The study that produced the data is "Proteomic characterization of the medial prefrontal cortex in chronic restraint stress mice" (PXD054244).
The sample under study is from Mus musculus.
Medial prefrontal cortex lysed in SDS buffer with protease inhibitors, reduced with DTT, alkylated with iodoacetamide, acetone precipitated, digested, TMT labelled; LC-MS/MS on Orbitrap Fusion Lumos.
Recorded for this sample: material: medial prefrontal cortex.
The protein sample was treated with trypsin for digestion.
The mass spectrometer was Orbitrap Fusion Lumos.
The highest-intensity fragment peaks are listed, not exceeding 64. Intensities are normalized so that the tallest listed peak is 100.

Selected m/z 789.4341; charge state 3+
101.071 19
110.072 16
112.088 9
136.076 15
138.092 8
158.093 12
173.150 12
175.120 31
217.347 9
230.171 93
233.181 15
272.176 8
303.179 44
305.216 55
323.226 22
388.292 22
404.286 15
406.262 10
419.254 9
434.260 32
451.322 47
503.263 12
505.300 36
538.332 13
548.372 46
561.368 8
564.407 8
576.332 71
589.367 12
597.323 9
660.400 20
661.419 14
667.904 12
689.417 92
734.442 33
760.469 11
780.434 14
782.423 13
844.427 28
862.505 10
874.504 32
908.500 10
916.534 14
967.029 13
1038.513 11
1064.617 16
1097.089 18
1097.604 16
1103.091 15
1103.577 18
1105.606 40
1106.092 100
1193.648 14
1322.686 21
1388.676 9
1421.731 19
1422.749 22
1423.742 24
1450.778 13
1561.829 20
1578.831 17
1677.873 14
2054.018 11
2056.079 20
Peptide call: [TMTpro]-EAALVQQEEEK[TMTpro]AEQR (0.99)
Chemical formula: C88[13C]14H170N24[15N]4O35; Calculated monoisotopic mass: 2365.2734 Da; Precursor mass error: +3.0 ppm; Share of listed intensity explained: 39%; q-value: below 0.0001; Protein: Spliceosome associated factor 3, U4/U6 recycling protein (Sart3, Q9JLI8); Protein positions: 588-602; Order taken from the database: E10-K11, A12-E13
Fragment matches: y1 at 175.120, y2 at 303.179, y4 at 503.263, y6 at 1064.617, y7 at 1193.648, y7 2+ at 597.323, y8 at 1322.686, y9 at 1450.778, y10 at 1578.831, y11 at 1677.873, y14 2+ at 967.029, b1 at 434.260, b2 at 505.300, b3 at 576.332, b4 at 689.417, b6 at 916.534, y1-NH3 at 158.093, a1 at 406.262, a4 at 661.419, Imm-Q at 101.071, Imm-R-NH3 at 112.088, intact tag at 305.216